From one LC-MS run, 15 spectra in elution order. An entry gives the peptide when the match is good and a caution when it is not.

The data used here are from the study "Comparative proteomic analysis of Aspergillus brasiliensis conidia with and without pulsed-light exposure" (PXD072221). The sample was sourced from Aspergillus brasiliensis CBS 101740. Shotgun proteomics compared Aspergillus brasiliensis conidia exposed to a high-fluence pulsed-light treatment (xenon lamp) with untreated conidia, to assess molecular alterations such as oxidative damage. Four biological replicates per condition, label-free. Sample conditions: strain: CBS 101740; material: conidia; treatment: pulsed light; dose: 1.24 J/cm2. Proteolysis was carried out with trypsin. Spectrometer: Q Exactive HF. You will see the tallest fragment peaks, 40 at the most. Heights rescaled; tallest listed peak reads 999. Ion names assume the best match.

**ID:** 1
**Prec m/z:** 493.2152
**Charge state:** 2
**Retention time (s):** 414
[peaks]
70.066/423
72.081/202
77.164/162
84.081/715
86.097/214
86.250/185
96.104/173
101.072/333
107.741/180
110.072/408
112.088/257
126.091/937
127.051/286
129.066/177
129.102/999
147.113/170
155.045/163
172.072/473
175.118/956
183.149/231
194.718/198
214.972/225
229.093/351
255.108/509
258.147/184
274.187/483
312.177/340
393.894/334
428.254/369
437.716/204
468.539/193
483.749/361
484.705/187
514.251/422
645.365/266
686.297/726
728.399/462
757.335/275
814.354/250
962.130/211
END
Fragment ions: 175.118 = y1 +R; 312.177 = y2 +H; 514.251 = y3 +W(ox); 686.297 = y5 +GD; 757.335 = y6 +A; 814.354 = y7 +G; 172.072 = b2 +GN; 229.093 = b3 +G; 155.045 = b2-NH3; 484.705 = prec-NH3 2+; 110.072 = H immonium; 112.088 = R-NH3 immonium
Best hit: GNGAGDW(ox)HR
Assignment confidence: likely, 75%
Alternatives: another sequence or form [long shot, 25%]
Precursor neutral mass: 984.416 Da

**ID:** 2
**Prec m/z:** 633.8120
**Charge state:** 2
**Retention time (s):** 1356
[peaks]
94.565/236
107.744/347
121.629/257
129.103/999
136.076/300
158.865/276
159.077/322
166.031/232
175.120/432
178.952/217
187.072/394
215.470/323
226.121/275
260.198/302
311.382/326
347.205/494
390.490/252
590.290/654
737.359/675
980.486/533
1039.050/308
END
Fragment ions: 175.120 = y1 +R; 347.205 = y3 +AT; 590.290 = y6 +GAD; 737.359 = y7 +F; 980.486 = y9 +DK; 187.072 = b2 +DA; 159.077 = a2
Best hit: DAVDKFGADATR selected as M+1
Assignment confidence: near certain, 99%
Formula: C53H84N16O20 | Theoretical neutral mass: 1264.6048 Da | Intensity explained: 43% | Bond coverage: 6 of 11 | Precursor neutral mass: 1265.609 Da (M+1 peak)

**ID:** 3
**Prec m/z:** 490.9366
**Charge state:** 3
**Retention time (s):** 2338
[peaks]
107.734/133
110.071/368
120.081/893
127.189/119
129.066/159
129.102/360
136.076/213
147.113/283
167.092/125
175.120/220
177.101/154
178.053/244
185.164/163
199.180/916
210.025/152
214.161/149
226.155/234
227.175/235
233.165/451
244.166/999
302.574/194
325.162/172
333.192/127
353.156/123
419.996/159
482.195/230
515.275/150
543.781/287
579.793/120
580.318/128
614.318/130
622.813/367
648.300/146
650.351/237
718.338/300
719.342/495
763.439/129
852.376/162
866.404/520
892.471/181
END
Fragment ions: 147.113 = y1 +K; 244.166 = y2 +P; 650.351 = y6; 892.471 = y8 +E(me)V; 515.275 = y9 2+ +H; 543.781 = y10 2+ +G; 622.813 = y12 2+ +SA; 227.175 = b2 +LL; 614.318 = b12 2+; 129.102 = y1-H2O; 226.155 = y2-H2O; 199.180 = a2; 129.066 = internal AG; 353.156 = internal SAGH; 110.071 = H immonium; 120.081 = F immonium
Best hit: LLSAGHE(me)VTFASPK
Assignment confidence: likely, 70%
Alternatives: another sequence or form [long shot, 30%]
Precursor neutral mass: 1469.788 Da

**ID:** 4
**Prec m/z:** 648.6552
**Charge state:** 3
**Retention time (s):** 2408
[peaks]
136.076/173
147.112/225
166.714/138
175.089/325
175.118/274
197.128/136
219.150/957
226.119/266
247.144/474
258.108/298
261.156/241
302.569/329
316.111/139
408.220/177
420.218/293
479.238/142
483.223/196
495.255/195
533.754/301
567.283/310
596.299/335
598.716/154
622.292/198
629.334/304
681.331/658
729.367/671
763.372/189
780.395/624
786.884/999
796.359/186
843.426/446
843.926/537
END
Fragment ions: 175.118 = y1 +R; 629.334 = y10 2+; 729.367 = y12 2+ +AE; 786.884 = y13 2+ +D; 843.426 = y14 2+ +I; 258.108 = b3 +GAE; 316.111 = internal DAE; 843.926 = y14 2+ iso1
Best hit: GAEIDAELQAEDEQRLR selected as M+1
Assignment confidence: very likely, 90%
Formula: C79H131N25O32 | Theoretical neutral mass: 1941.9392 Da | Intensity explained: 34% | Bond coverage: 5 of 16 | Precursor neutral mass: 1942.944 Da (M+1 peak)

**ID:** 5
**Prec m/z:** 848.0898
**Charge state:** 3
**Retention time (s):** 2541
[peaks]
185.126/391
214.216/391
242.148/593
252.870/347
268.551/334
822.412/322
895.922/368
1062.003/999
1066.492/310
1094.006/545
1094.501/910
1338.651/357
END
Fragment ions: 822.412 = y14 2+; 1094.006 = y19 2+; 185.126 = b2 +AL; 242.148 = b3 +G; 895.922 = b17 2+; 1062.003 = y19-CH4SO 2+; 1094.501 = y19 2+ iso1
Best hit: ALGIPLADM(ox)PSDELVHDEHGRPR selected as M+1
Assignment confidence: toss-up, 55%
Alternatives: another sequence or form [toss-up, 45%]
Precursor neutral mass: 2541.248 Da (M+1 peak)

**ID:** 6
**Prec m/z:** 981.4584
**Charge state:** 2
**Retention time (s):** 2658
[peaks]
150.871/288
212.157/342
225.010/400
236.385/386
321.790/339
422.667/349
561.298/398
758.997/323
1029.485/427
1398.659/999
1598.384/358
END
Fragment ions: 561.298 = y5; 1029.485 = y9; 1398.659 = y13
Best hit: SSIQM(ox)PSNAFSAYPTTSR selected as M+1
Assignment confidence: toss-up, 60%
Alternatives: another sequence or form [toss-up, 40%]
Precursor neutral mass: 1960.902 Da (M+1 peak)

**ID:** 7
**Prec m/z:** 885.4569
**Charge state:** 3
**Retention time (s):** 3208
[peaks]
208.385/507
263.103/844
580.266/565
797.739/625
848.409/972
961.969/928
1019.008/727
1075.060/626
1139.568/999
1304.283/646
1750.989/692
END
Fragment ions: 848.409 = y15 2+; 961.969 = y17 2+ +NL; 1075.060 = y19 2+ +LL; 263.103 = b2 +FD
Best hit: FDLGALLNLHGESTTDDKGHKVER selected as M+2
Assignment confidence: toss-up, 60%
Alternatives: another sequence or form [toss-up, 40%]
Precursor neutral mass: 2653.349 Da (M+2 peak)

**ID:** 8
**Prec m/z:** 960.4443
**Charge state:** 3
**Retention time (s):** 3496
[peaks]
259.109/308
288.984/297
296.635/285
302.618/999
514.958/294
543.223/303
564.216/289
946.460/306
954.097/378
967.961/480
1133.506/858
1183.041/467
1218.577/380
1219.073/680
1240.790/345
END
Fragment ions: 967.961 = y16 2+; 1133.506 = y19 2+ +TDD; 1183.041 = y20 2+ +V; 1218.577 = y21 2+ +A; 954.097 = prec-H2O 3+; 1219.073 = y21 2+ iso1
Best hit: QANEAVTDDVGESERC(cam)PVVLEEEFR selected as M+1
Assignment confidence: toss-up, 60%
Alternatives: another sequence or form [toss-up, 40%]
Precursor neutral mass: 2878.311 Da (M+1 peak)

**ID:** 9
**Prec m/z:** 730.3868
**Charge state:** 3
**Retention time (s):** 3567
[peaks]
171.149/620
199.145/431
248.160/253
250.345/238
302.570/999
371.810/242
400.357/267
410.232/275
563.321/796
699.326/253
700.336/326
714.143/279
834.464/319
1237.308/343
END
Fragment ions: 248.160 = y2 +TK; 563.321 = y5 +PAF; 834.464 = y8 +TGI; 199.145 = b2 +VV; 171.149 = a2
Best hit: VVASGYDKEYAGITGIPAFTK selected as M+2
Assignment confidence: toss-up, 60%
Alternatives: another sequence or form [toss-up, 40%]
Precursor neutral mass: 2188.139 Da (M+2 peak)

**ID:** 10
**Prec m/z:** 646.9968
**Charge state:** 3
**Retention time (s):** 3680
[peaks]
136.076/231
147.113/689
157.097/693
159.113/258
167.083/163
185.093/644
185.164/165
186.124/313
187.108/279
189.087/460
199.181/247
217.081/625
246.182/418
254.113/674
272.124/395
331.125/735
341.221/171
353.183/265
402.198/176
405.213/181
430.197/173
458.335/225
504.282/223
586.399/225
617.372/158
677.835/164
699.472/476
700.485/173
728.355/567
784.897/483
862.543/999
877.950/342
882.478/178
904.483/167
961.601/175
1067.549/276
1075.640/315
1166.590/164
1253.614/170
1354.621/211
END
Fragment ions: 147.113 = y1 +K; 246.182 = y2 +V; 1166.590 = y11; 1253.614 = y12 +S; 677.835 = y13 2+ +T; 728.355 = y14 2+ +T; 784.897 = y15 2+ +L; 877.950 = y17 2+ +SV; 185.093 = b2 +SP; 272.124 = b3 +S; 167.083 = b2-H2O; 254.113 = b3-H2O; 353.183 = b4-H2O; 157.097 = a2; 159.113 = internal SV-CO; 187.108 = internal SV; 189.087 = internal TS
Best hit: SPSVLTTSFDTGPNGPIVK + a sodium ion in place of a proton (+21.982 Da) (site open)
Assignment confidence: very likely, 90%
Precursor neutral mass: 1937.969 Da

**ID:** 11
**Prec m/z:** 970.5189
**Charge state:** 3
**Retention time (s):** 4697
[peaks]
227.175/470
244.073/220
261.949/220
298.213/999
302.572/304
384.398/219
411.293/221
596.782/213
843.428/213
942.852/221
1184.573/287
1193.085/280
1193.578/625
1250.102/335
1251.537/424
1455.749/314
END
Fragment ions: 1455.749 = y12; 1193.085 = y23 2+; 227.175 = b2 +II; 298.213 = b3 +A; 411.293 = b4 +I; 1184.573 = y23-NH3 2+; 1193.578 = y23 2+ iso1
Best hit: IIAIIGATGNQGSSVAHTFLNAPNWTVR selected as M+1
Assignment confidence: toss-up, 40%
Alternatives: IIAIIGATGN(deam)QGSSVAHTFLNAPNWTVR [long shot, 15%]; another sequence or form [toss-up, 45%]
Precursor neutral mass: 2908.535 Da (M+1 peak)

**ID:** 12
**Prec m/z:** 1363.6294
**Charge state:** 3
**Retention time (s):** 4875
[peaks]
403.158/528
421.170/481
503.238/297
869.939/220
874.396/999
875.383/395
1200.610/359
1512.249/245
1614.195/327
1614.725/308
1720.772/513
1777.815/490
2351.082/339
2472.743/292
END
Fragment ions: 874.396 = y8; 1200.610 = y11 +VKV; 1720.772 = y31 2+; 421.170 = b3 +EYQ; 403.158 = b3-H2O
Best hit: EYQLLDVTDDDFLSLMDENGNTKDDVKVPEGETGER selected as M+2
Assignment confidence: toss-up, 45%
Alternatives: EYQLLDVTDDDFLSLMDEN(deam)GNTKDDVKVPEGETGER selected as M+1 [long shot, 10%]; another sequence or form [toss-up, 45%]
Precursor neutral mass: 4087.866 Da (M+2 peak)

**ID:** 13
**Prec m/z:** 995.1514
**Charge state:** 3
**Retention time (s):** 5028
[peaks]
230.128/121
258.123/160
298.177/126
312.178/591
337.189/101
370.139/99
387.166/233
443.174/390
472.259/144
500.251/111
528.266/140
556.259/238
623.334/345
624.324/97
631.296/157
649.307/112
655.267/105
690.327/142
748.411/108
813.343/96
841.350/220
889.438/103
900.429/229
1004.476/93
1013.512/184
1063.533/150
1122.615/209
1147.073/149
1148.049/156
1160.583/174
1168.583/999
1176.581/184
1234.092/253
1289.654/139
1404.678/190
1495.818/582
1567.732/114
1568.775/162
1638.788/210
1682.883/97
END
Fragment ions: 312.178 = y2 +HR; 623.334 = y5 +PVD; 900.429 = y7 +NY; 1013.512 = y8 +L; 1176.581 = y9 +Y; 1289.654 = y10 +I; 1404.678 = y11 +D; 1567.732 = y12 +Y; 1638.788 = y13 +A; 1147.073 = y19 2+; 258.123 = b2 +WA; 387.166 = b3 +E; 690.327 = b6 +FGV; 230.128 = a2; 443.174 = internal PETD; 556.259 = internal PETDI
Best hit: WAEFGVPETDIVAYDIYLNYPVDHR selected as M+1
Assignment confidence: near certain, 99%
Formula: C140H196N32O41 | Theoretical neutral mass: 2981.4236 Da | Intensity explained: 44% | Bond coverage: 12 of 24 | Precursor neutral mass: 2982.432 Da (M+1 peak)

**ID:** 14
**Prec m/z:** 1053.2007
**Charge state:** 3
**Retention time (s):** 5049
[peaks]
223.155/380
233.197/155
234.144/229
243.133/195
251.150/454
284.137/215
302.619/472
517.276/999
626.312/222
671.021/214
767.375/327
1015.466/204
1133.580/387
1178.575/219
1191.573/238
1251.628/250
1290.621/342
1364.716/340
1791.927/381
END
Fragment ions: 234.144 = y2 +SK; 517.276 = y4 +PW; 251.150 = b2 +HL; 1290.621 = b11; 767.375 = b13 2+ +KD; 223.155 = a2; 243.133 = internal LE; 284.137 = internal PW
Best hit: HLELYGAETYIKDLEAMNYVVSVPWSK selected as M+2
Assignment confidence: toss-up, 60%
Alternatives: another sequence or form [toss-up, 40%]
Precursor neutral mass: 3156.580 Da (M+2 peak)

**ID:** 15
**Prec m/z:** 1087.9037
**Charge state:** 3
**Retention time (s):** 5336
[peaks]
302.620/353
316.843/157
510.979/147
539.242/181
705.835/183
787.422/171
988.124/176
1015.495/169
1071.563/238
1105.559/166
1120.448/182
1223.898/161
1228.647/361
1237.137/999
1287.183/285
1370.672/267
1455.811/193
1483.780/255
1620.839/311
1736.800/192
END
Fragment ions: 1483.780 = y13; 1620.839 = y14 +H; 1237.137 = y24 2+; 787.422 = b8; 1228.647 = y24-NH3 2+
Best hit: TLESGSIVPGGGAVETALHIYLEEFAVTVGSR selected as M+2
Assignment confidence: toss-up, 60%
Alternatives: another sequence or form [toss-up, 40%]
Precursor neutral mass: 3260.689 Da (M+2 peak)